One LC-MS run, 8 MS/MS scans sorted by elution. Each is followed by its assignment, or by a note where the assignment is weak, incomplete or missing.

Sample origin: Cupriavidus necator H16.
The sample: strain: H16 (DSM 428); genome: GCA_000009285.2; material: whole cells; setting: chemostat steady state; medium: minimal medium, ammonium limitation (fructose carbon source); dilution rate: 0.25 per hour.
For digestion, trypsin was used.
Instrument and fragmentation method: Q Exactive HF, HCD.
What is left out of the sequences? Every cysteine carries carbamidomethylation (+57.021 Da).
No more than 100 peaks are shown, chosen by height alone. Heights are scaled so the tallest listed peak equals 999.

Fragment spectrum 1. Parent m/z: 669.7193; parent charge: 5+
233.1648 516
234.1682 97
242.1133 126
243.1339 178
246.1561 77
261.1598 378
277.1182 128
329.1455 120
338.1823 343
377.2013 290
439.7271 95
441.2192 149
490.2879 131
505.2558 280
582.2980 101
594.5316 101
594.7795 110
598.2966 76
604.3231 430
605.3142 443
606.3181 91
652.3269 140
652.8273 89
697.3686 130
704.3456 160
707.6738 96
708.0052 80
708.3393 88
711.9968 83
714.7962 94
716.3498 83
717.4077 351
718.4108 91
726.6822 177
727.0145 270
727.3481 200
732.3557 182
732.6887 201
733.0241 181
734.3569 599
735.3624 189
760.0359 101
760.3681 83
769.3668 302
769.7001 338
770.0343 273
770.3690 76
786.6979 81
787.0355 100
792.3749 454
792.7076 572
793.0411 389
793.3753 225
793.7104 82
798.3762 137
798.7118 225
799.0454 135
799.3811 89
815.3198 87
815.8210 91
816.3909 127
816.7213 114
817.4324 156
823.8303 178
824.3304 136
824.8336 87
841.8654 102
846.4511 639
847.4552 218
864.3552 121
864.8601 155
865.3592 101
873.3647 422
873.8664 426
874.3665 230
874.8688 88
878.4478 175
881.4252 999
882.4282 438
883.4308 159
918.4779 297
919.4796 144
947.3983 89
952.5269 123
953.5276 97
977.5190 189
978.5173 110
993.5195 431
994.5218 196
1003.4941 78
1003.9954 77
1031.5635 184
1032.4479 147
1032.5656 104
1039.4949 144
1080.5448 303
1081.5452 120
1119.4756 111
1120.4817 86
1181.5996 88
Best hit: LEAFHVVGVKPGFN[+0.9840]NHEEN[+0.9840]GQSAFEDITEK
How sure: 50%
Lower-ranked matches: LEAFHVVGVKPGFNN[+0.9840]HEEN[+0.9840]GQSAFEDITEK (45%)
The doubt is over which residue is modified.
Annotation (best match): {"881.4252": "y7", "734.3569": "y6", "605.3142": "y5", "882.4282": "y7 13C", "769.7001": "b21+++ 13C", "769.3668": "b21+++", "377.2013": "y3", "770.0343": "b21+++ 13C2", "727.0145": "b20+++ 13C", "798.7118": "b22+++ 13C", "727.3481": "b20+++ 13C2", "735.3624": "y6 13C", "243.1339": "b2", "726.6822": "b20+++", "883.4308": "y7 13C2", "441.2192": "y7++", "1039.4949": "y9", "798.3762": "b22+++", "799.0454": "b22+++ 13C2", "490.2879": "y4", "697.3686": "b6", "952.5269": "b9", "953.5276": "b9 13C", "707.6738": "b19+++", "606.3181": "y5 13C", "799.3811": "b22+++ 13C3", "708.3393": "b19+++ 13C2", "716.3498": "y6-H2O", "708.0052": "b19+++ 13C", "1003.4941": "b18++", "1003.9954": "b18++ 13C", "598.2966": "b5", "770.3690": "b21+++ 13C3"}

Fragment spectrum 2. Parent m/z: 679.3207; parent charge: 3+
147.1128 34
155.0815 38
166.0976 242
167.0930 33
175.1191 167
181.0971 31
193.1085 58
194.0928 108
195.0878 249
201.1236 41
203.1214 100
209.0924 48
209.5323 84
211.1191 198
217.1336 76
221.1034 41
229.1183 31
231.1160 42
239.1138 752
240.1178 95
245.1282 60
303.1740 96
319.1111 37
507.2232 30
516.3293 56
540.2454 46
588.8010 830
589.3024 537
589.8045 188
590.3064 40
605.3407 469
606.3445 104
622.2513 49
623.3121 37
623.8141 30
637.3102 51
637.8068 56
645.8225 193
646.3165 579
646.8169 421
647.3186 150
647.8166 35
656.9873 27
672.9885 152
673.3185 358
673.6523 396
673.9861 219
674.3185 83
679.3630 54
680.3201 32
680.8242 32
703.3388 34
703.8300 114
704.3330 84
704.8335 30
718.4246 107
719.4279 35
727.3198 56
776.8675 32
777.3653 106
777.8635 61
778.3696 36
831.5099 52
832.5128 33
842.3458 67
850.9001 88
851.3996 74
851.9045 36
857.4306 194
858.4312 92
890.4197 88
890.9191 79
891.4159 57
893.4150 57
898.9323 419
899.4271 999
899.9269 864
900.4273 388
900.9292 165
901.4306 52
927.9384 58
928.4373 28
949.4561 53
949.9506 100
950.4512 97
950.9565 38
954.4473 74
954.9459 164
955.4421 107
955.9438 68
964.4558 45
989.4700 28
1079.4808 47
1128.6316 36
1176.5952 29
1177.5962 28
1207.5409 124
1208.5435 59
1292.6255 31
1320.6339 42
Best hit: HTPFFN[+0.9840]N[+0.9840]YRPQFYFR
How sure: 99%
Annotation: {"899.4271": "y13++", "899.9269": "y13++ 13C", "588.8010": "y8++", "239.1138": "b2", "646.3165": "y9++", "589.3024": "y8++ 13C", "646.8169": "y9++ 13C", "673.6523": "precursor-H2O+++ 13C", "900.4273": "y13++ 13C2", "673.3185": "precursor-H2O+++", "673.9861": "precursor-H2O+++ 13C2", "211.1191": "a2", "857.4306": "y6", "589.8045": "y8++ 13C2", "175.1191": "y1", "900.9292": "y13++ 13C3", "647.3186": "y9++ 13C2", "703.8300": "y10++", "777.3653": "y11++", "949.9506": "y14++", "950.4512": "y14++ 13C", "240.1178": "b2 13C", "858.4312": "y6 13C", "850.9001": "y12++", "704.3330": "y10++ 13C", "674.3185": "precursor-H2O+++ 13C3", "217.1336": "internal-PF-CO", "851.3996": "y12++ 13C", "842.3458": "b7-H2O", "777.8635": "y11++ 13C", "245.1282": "internal-PF", "637.8068": "y9-NH3++", "727.3198": "b6-H2O", "622.2513": "internal-PFFN[+0.9840]N[+0.9840]", "221.1034": "b2-H2O", "590.3064": "y8++ 13C3", "950.9565": "y14++ 13C2", "778.3696": "y11++ 13C2", "851.9045": "y12++ 13C2", "647.8166": "y9++ 13C3", "507.2232": "internal-PFFN[+0.9840]", "704.8335": "y10++ 13C2", "1176.5952": "y8", "1177.5962": "y8 13C"}

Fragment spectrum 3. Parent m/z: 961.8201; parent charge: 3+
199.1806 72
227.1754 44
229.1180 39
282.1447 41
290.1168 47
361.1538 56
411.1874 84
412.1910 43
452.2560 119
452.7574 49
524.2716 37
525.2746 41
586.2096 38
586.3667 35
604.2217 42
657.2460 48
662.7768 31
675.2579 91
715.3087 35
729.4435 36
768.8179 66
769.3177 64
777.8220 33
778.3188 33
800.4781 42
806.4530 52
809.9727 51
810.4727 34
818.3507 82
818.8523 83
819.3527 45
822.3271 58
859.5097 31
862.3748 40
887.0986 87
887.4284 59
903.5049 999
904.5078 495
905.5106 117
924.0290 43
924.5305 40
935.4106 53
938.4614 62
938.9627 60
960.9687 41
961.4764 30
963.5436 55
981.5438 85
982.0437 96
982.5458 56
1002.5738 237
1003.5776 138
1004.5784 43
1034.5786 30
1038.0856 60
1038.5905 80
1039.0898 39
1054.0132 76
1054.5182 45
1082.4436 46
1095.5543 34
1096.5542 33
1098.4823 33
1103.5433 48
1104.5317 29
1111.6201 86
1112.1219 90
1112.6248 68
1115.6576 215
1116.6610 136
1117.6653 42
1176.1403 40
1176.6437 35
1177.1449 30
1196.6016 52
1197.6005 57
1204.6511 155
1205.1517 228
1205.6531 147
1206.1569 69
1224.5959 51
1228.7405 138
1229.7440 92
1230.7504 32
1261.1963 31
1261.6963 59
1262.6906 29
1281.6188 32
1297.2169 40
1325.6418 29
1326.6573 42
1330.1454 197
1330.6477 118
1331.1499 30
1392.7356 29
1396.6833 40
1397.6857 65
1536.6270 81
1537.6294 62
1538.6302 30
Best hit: SGSADDAAFLM[+15.9949]GNAETVIIVPGYGLAVAR isolated at M+2
How sure: 99%
Annotation: {"903.5049": "y9", "904.5078": "y9 13C", "1002.5738": "y10", "1115.6576": "y11", "1228.7405": "y12", "1003.5776": "y10 13C", "1116.6610": "y11 13C", "452.2560": "y9++", "905.5106": "y9 13C2", "1229.7440": "y12 13C", "675.2579": "b8", "1536.6270": "b16-H2O", "199.1806": "internal-II-CO", "1537.6294": "b16-H2O 13C", "822.3271": "b9", "935.4106": "b10", "806.4530": "y8", "452.7574": "y9++ 13C", "657.2460": "b8-H2O", "1082.4436": "b11", "227.1754": "internal-II", "1004.5784": "y10 13C2", "1117.6653": "y11 13C2", "604.2217": "b7", "586.2096": "b7-H2O", "586.3667": "y6", "1230.7504": "y12 13C2", "1538.6302": "b16-H2O 13C2"}

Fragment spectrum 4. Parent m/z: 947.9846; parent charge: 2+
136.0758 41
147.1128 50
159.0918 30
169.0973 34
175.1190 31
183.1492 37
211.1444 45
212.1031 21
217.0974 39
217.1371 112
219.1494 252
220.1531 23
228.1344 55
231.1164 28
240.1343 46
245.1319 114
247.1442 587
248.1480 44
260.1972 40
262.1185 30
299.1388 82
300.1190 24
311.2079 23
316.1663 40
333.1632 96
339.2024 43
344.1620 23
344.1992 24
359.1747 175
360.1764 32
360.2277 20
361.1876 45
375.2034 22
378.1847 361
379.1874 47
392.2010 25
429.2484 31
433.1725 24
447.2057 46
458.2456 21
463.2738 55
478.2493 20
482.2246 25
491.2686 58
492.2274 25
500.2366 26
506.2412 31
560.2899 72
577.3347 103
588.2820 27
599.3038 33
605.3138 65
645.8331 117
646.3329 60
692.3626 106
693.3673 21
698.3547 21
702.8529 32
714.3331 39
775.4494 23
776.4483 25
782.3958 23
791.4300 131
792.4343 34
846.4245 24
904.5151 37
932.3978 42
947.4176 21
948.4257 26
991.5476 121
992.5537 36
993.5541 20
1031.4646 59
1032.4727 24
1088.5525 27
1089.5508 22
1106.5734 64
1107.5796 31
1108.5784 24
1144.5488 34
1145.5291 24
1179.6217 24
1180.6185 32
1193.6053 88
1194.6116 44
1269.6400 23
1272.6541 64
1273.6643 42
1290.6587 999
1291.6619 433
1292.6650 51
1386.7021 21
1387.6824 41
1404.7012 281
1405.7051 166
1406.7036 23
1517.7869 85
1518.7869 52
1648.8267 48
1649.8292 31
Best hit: FVMLNPSDSIVDW[+31.9898]VLK
How sure: 90%
Annotation: {"1290.6587": "y11", "247.1442": "b2", "1291.6619": "y11 13C", "378.1847": "b3", "1404.7012": "y12", "219.1494": "a2", "359.1747": "internal-MLN", "1405.7051": "y12 13C", "791.4300": "y6", "991.5476": "y8", "645.8331": "y11++", "245.1319": "internal-ML", "217.1371": "internal-ML-CO", "692.3626": "y5", "577.3347": "y4", "1193.6053": "y10", "1517.7869": "y13", "605.3138": "b5", "1106.5734": "y9", "1272.6541": "y11-H2O", "646.3329": "y11++ 13C", "491.2686": "b4", "228.1344": "internal-LN", "463.2738": "a4", "1518.7869": "y13 13C", "1292.6650": "y11 13C2", "147.1128": "y1", "1648.8267": "y14", "379.1874": "b3 13C", "1194.6116": "y10 13C", "248.1480": "b2 13C", "1273.6643": "y11-H2O 13C", "1387.6824": "y12-NH3", "260.1972": "y2", "904.5151": "y7", "992.5537": "y8 13C", "792.4343": "y6 13C", "599.3038": "internal-PSDSIV", "702.8529": "y12++", "360.1764": "internal-MLN 13C", "1649.8292": "y14 13C", "1107.5796": "y9 13C", "159.0918": "imm(W)", "231.1164": "internal-VM", "588.2820": "b5-NH3", "500.2366": "internal-PSDSI", "300.1190": "internal-PSD", "344.1992": "internal-VML", "1108.5784": "y9 13C2", "433.1725": "internal-VDW[+31.9898]", "1406.7036": "y12 13C2", "220.1531": "a2 13C", "693.3673": "y5 13C", "1386.7021": "y12-H2O", "458.2456": "internal-VMLN", "212.1031": "internal-NP", "993.5541": "y8 13C2"}

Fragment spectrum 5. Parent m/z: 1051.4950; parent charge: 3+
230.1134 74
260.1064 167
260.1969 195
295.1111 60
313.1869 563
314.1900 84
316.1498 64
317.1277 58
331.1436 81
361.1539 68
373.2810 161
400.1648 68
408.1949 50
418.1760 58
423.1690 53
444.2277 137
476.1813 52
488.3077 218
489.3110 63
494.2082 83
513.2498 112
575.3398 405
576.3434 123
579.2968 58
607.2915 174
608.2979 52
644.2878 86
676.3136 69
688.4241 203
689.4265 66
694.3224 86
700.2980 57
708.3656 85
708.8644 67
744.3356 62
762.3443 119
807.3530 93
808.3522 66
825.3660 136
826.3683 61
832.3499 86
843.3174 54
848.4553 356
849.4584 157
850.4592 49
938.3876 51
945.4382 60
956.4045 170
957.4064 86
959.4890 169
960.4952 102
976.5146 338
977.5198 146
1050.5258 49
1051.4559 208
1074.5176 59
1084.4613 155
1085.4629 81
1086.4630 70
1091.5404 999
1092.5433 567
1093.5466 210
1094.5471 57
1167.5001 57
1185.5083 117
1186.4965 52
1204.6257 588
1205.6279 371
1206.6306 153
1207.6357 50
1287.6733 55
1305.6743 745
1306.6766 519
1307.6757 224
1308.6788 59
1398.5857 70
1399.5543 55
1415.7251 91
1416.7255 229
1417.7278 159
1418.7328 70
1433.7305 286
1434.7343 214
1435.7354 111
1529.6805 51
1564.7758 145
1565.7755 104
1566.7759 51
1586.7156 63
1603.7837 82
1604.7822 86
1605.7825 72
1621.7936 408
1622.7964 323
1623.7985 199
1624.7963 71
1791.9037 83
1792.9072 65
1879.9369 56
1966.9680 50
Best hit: IAQMYSMMQTSSGLGMQTLDQCLSDLIK isolated at M+2
How sure: 99%
Annotation: {"1091.5404": "y9", "1305.6743": "y11", "1204.6257": "y10", "1092.5433": "y9 13C", "313.1869": "b3", "1306.6766": "y11 13C", "1621.7936": "y14", "575.3398": "y5", "1205.6279": "y10 13C", "848.4553": "y7", "976.5146": "y8", "1622.7964": "y14 13C", "1433.7305": "y12", "1416.7255": "y12-H2O 13C", "1307.6757": "y11 13C2", "488.3077": "y4", "1434.7343": "y12 13C", "1093.5466": "y9 13C2", "688.4241": "y6", "1623.7985": "y14 13C2", "260.1969": "y2", "607.2915": "b5", "956.4045": "b8", "959.4890": "y8-NH3", "260.1064": "internal-QM", "373.2810": "y3", "1417.7278": "y12-H2O 13C2", "849.4584": "y7 13C", "1084.4613": "b9", "1206.6306": "y10 13C2", "977.5198": "y8 13C", "1564.7758": "y13", "444.2277": "b4", "825.3660": "b7", "576.3434": "y5 13C", "1185.5083": "b10", "1435.7354": "y12 13C2", "1565.7755": "y13 13C", "960.4952": "y8-NH3 13C", "807.3530": "b7-H2O", "1415.7251": "y12-H2O", "1604.7822": "y14-H2O 13C", "957.4064": "b8 13C", "694.3224": "b6", "708.3656": "y12-H2O++", "314.1900": "b3 13C", "1791.9037": "y16", "494.2082": "internal-AQMY", "1603.7837": "y14-H2O", "331.1436": "internal-AQM", "1085.4629": "b9 13C", "230.1134": "internal-QT", "1605.7825": "y14-H2O 13C2", "1624.7963": "y14 13C3", "1398.5857": "b13-H2O", "1086.4630": "b9 13C2", "1418.7328": "y12-H2O 13C3", "676.3136": "b6-H2O", "361.1539": "internal-MQT", "708.8644": "y12-H2O++ 13C", "689.4265": "y6 13C", "808.3522": "b7-H2O 13C", "1792.9072": "y16 13C", "316.1498": "internal-LSD", "489.3110": "y4 13C", "1586.7156": "b15", "826.3683": "b7 13C", "295.1111": "internal-MY", "1074.5176": "y9-NH3", "1308.6788": "y11 13C3", "317.1277": "internal-GMQ", "418.1760": "internal-GMQT", "579.2968": "a5", "1094.5471": "y9 13C3", "1167.5001": "b10-H2O", "1287.6733": "y11-H2O", "423.1690": "internal-QMY", "608.2979": "b5 13C", "476.1813": "internal-CLSD", "1566.7759": "y13 13C2", "1529.6805": "b14", "938.3876": "b8-H2O", "1207.6357": "y10 13C3", "850.4592": "y7 13C2"}

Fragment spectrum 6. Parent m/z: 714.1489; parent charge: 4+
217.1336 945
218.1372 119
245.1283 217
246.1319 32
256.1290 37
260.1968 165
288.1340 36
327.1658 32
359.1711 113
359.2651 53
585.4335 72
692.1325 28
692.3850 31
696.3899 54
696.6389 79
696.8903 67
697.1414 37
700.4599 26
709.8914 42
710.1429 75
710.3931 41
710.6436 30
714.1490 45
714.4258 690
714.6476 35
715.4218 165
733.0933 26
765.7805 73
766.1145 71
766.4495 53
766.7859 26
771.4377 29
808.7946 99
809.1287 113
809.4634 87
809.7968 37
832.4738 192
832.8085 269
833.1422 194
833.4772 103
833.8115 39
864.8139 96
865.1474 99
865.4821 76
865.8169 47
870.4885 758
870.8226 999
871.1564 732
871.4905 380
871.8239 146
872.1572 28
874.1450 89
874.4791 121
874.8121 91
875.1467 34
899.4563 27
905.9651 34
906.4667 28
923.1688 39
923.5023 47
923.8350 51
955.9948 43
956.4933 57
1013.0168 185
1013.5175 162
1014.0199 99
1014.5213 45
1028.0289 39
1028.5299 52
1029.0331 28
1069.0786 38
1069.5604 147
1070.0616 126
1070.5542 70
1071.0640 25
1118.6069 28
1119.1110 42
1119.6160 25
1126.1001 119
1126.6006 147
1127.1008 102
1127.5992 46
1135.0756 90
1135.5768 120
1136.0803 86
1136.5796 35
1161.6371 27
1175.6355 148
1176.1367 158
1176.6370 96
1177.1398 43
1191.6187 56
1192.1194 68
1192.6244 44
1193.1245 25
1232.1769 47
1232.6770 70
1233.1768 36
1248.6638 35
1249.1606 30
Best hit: [+26.0157]-AFNAEVTLRDIERLEAAEVDLLVLK
How sure: 80%
Annotation: {"870.8226": "y23+++ 13C", "217.1336": "a2", "870.4885": "y23+++", "871.1564": "y23+++ 13C2", "871.4905": "y23+++ 13C3", "832.8085": "y22+++ 13C", "245.1283": "b2", "833.1422": "y22+++ 13C2", "832.4738": "y22+++", "260.1968": "y2", "1135.5768": "b20++ 13C", "218.1372": "a2 13C", "809.1287": "y21+++ 13C", "359.1711": "b3", "833.4772": "y22+++ 13C3", "808.7946": "y21+++", "1135.0756": "b20++", "809.4634": "y21+++ 13C2", "1136.0803": "b20++ 13C2", "710.1429": "precursor-NH3++++ 13C", "765.7805": "y20+++", "585.4335": "y5", "766.1145": "y20+++ 13C", "1192.1194": "b21++ 13C", "1191.6187": "b21++", "359.2651": "y3", "766.4495": "y20+++ 13C2", "1028.5299": "b18++ 13C", "714.1490": "precursor++++", "1192.6244": "b21++ 13C2", "709.8914": "precursor-NH3++++", "710.3931": "precursor-NH3++++ 13C2", "1028.0289": "b18++", "809.7968": "y21+++ 13C3", "1136.5796": "b20++ 13C3", "246.1319": "b2 13C", "710.6436": "precursor-NH3++++ 13C3", "1029.0331": "b18++ 13C2", "766.7859": "y20+++ 13C3", "700.4599": "y6", "1193.1245": "b21++ 13C3"}

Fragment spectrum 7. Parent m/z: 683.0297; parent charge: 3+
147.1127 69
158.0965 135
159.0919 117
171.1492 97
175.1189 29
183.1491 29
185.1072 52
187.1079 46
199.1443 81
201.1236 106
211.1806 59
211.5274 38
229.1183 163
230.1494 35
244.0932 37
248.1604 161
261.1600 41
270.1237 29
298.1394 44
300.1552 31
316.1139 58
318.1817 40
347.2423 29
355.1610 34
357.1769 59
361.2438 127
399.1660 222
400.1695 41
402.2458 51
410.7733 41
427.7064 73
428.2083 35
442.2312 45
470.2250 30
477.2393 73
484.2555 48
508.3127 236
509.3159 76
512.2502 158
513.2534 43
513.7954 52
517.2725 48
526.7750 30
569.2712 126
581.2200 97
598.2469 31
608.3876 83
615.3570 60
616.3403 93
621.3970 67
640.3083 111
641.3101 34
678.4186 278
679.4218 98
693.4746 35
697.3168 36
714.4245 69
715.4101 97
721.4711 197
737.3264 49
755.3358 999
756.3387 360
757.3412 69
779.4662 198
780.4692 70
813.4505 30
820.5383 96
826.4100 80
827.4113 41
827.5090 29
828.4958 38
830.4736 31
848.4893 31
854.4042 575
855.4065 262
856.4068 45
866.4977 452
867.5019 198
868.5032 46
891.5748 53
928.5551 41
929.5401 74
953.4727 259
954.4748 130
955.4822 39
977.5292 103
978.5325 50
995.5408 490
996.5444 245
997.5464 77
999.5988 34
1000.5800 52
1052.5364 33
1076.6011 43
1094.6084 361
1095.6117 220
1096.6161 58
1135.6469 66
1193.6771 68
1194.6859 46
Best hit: [+26.0157]-WGEIGADVVVESTGIFLTK
How sure: 90%
Annotation: {"755.3358": "b7", "854.4042": "b8", "995.5408": "y9", "866.4977": "y8", "1094.6084": "y10", "756.3387": "b7 13C", "678.4186": "y6", "855.4065": "b8 13C", "953.4727": "b9", "996.5444": "y9 13C", "508.3127": "y4", "399.1660": "b3", "1095.6117": "y10 13C", "867.5019": "y8 13C", "779.4662": "y7", "229.1183": "internal-VE", "248.1604": "y2", "512.2502": "b4", "954.4748": "b9 13C", "361.2438": "y3", "569.2712": "b5", "159.0919": "imm(W)", "640.3083": "b6", "201.1236": "internal-VE-CO", "977.5292": "y9-H2O", "679.4218": "y6 13C", "171.1492": "internal-VV-CO", "199.1443": "internal-VV", "826.4100": "a8", "997.5464": "y9 13C2", "509.3159": "y4 13C", "780.4692": "y7 13C", "757.3412": "b7 13C2", "147.1127": "y1", "1193.6771": "y11", "621.3970": "y5", "357.1769": "internal-GEIG", "1096.6161": "y10 13C2", "185.1072": "a1", "978.5325": "y9-H2O 13C", "737.3264": "b7-H2O", "484.2555": "a4", "868.5032": "y8 13C2", "1194.6859": "y11 13C", "856.4068": "b8 13C2", "1076.6011": "y10-H2O", "513.2534": "b4 13C", "827.4113": "a8 13C", "400.1695": "b3 13C", "261.1600": "internal-IF", "318.1817": "internal-GIF", "955.4822": "b9 13C2", "244.0932": "internal-GAD", "230.1494": "y2-H2O", "641.3101": "b6 13C", "1052.5364": "b10", "848.4893": "y8-H2O", "300.1552": "internal-GEI", "270.1237": "b2"}

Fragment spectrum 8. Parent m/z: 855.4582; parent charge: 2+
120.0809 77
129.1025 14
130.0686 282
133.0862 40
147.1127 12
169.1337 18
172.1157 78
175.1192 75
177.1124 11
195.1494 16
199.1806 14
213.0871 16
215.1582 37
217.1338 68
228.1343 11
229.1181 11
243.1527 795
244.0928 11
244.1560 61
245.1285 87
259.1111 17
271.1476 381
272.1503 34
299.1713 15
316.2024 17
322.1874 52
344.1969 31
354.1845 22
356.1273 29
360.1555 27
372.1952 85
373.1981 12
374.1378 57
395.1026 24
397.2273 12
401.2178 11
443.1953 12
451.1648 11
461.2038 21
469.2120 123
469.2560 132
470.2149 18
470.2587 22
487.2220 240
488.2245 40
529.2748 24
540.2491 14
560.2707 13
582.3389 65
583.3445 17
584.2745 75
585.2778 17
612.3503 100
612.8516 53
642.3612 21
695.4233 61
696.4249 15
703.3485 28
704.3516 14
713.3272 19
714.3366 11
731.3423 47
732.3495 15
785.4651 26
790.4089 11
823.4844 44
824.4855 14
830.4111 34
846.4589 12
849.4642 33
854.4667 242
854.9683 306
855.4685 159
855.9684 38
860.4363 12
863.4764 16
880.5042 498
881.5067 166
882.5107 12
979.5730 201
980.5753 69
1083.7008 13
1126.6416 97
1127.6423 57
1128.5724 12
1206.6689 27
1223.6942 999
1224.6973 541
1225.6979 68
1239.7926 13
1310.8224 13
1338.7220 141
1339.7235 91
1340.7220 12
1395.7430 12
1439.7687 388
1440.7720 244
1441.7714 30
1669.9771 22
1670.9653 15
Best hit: [+26.0157]-IMTDPFVGQLIFFR
How sure: 85%
Annotation: {"1223.6942": "y10", "243.1527": "a2", "1224.6973": "y10 13C", "880.5042": "y7", "1439.7687": "y12", "271.1476": "b2", "1440.7720": "y12 13C", "487.2220": "b4", "979.5730": "y8", "881.5067": "y7 13C", "1338.7220": "y11", "469.2560": "y3", "469.2120": "b4-H2O", "612.3503": "y10++", "1126.6416": "y9", "1339.7235": "y11 13C", "245.1285": "internal-PF", "372.1952": "b3", "120.0809": "imm(F)", "175.1192": "y1", "584.2745": "b5", "980.5753": "y8 13C", "217.1338": "internal-PF-CO", "1225.6979": "y10 13C2", "582.3389": "y4", "695.4233": "y5", "244.1560": "a2 13C", "1127.6423": "y9 13C", "612.8516": "y10++ 13C", "322.1874": "y2", "731.3423": "b6", "823.4844": "y6", "488.2245": "b4 13C", "272.1503": "b2 13C", "830.4111": "b7", "344.1969": "a3", "1441.7714": "y12 13C2", "703.3485": "a6", "1206.6689": "y10-NH3", "360.1555": "internal-DPF", "529.2748": "internal-PFVGQ", "470.2587": "y3 13C", "354.1845": "b3-H2O", "461.2038": "internal-TDPF", "642.3612": "internal-PFVGQL", "713.3272": "b6-H2O", "470.2149": "b4-H2O 13C", "583.3445": "y4 13C", "585.2778": "b5 13C", "863.4764": "y7-NH3", "213.0871": "internal-DP", "696.4249": "y5 13C", "732.3495": "b6 13C", "299.1713": "internal-GQL", "824.4855": "y6 13C", "704.3516": "a6 13C", "882.5107": "y7 13C2", "1128.5724": "b10", "846.4589": "precursor-H2O++", "373.1981": "b3 13C", "1340.7220": "y11 13C2", "401.2178": "internal-PFVG", "714.3366": "b6-H2O 13C"}